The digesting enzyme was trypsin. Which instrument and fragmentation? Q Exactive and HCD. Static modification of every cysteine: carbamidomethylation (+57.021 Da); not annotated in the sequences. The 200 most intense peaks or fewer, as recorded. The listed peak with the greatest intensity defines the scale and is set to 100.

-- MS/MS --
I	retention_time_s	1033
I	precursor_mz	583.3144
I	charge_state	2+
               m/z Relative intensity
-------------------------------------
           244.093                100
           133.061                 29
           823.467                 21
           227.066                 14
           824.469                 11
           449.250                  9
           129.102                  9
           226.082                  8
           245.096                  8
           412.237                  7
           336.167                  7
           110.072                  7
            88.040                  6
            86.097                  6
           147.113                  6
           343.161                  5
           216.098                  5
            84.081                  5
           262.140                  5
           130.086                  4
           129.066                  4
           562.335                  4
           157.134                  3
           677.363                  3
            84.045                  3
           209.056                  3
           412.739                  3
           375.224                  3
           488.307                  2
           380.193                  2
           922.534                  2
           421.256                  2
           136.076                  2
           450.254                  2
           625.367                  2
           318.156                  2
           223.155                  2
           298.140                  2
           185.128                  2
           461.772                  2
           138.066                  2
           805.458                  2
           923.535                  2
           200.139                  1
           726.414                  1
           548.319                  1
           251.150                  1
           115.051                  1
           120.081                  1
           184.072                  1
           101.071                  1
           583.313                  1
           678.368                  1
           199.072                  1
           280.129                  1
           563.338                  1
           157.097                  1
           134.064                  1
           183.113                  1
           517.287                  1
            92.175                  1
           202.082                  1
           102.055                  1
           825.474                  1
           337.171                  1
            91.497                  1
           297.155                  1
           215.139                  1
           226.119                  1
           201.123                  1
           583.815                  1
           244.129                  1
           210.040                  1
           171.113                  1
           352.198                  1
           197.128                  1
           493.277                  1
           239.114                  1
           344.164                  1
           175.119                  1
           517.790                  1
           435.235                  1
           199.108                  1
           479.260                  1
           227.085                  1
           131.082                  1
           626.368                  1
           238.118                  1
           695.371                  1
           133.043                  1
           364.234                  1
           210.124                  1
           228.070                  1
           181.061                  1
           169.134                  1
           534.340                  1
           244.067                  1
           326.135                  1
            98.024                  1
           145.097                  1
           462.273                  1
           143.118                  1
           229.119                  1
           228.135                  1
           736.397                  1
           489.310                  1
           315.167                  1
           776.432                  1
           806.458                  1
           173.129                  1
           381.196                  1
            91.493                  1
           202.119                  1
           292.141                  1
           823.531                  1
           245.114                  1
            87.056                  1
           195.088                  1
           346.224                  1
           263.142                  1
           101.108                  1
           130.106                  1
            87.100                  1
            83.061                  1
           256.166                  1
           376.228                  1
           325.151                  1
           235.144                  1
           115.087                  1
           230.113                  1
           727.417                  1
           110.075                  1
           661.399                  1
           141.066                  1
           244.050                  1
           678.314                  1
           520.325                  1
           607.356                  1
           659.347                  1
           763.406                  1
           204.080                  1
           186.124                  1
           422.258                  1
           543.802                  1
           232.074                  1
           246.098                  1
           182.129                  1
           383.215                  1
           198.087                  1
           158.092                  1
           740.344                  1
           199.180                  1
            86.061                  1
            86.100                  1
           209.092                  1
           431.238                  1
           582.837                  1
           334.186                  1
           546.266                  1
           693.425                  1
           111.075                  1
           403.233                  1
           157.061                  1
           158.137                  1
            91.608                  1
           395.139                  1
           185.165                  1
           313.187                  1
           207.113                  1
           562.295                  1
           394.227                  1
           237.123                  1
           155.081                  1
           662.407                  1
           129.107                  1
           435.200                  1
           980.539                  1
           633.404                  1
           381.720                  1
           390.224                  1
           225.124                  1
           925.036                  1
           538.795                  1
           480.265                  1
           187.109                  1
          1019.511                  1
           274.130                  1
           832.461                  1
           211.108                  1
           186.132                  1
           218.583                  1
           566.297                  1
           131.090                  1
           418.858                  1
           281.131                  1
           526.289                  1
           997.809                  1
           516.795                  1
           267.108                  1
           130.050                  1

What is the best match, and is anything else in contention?
DQVPTHIIDK - 0.99

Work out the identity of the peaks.
- b2, 244.093
- y7, 823.467
- b2-NH3, 227.066
- y7 isotope, 824.469
- int(PTHI), 449.250
- y1-H2O, 129.102
- b2-H2O, 226.082
- b2 isotope, 245.096
- y7++, 412.237
- int(PTH), 336.167
- H immonium, 110.072
- a1, 88.040
- L/I immonium, 86.097
- y1, 147.113
- b3, 343.161
- a2, 216.098
- K-NH3 immonium, 84.081
- y2, 262.140
- y1-NH3, 130.086
- int(PTHII), 562.335
- int(PTHIID), 677.363
- Q-NH3 immonium, 84.045
- y7++ isotope, 412.739
- y3, 375.224
- y4, 488.307
- y8, 922.534
- int(PTHI) isotope, 450.254
- y5, 625.367
- int(PTH-H2O), 318.156
- int(HI-CO), 223.155
- y8++, 461.772
- y7-H2O, 805.458
- y8 isotope, 923.535
- int(QV-CO), 200.139
- y6, 726.414
- int(HI), 251.150
- Q immonium, 101.071
- prec++, 583.313
- int(PTHIID) isotope, 678.368
- int(PTHII) isotope, 563.338
- y9-NH3++, 517.287
- y7 2nd isotope, 825.474
- int(PTH) isotope, 337.171
- int(ID-CO), 201.123
- prec++ isotope, 583.815
- y2-H2O, 244.129
- int(PT-CO), 171.113
- int(THI), 352.198
- int(VP), 197.128
- int(TH), 239.114
- b3 isotope, 344.164
- y9-NH3++ isotope, 517.790
- int(VPTH), 435.235
- int(PT), 199.108
- int(HIID), 479.260
- b2-H2O isotope, 227.085
- y5 isotope, 626.368
- int(HII), 364.234
- b2-NH3 isotope, 228.070
- int(VP-CO), 169.134
- b3-NH3, 326.135
- y8++ isotope, 462.273
- int(ID), 229.119
- int(QV), 228.135
- y4 isotope, 489.310
- a3, 315.167
- y7-H2O isotope, 806.458
- y2-NH3, 245.114
- y2 isotope, 263.142
- K immonium, 101.108
- L/I immonium isotope, 87.100
- y3 isotope, 376.228
- b3-H2O, 325.151
- y6 isotope, 727.417
- b6, 678.314
- y5-H2O, 607.356
- b2 2nd isotope, 246.098
- int(THI-H2O), 334.186
- H immonium isotope, 111.075
- y7-H2O++, 403.233
- y5++, 313.187
- int(HIID) isotope, 480.265
- b9, 1019.511
- y1-NH3 isotope, 131.090
- y9-H2O++, 516.795

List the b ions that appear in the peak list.
b2, b3, b6 and b9.

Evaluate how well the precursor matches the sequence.
By calculation the m/z is 583.3142, which means an error of +0.3 ppm.

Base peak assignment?
The annotation at m/z 244.093 is b2, which stands for the first 2 residues (DQ), charge 1+.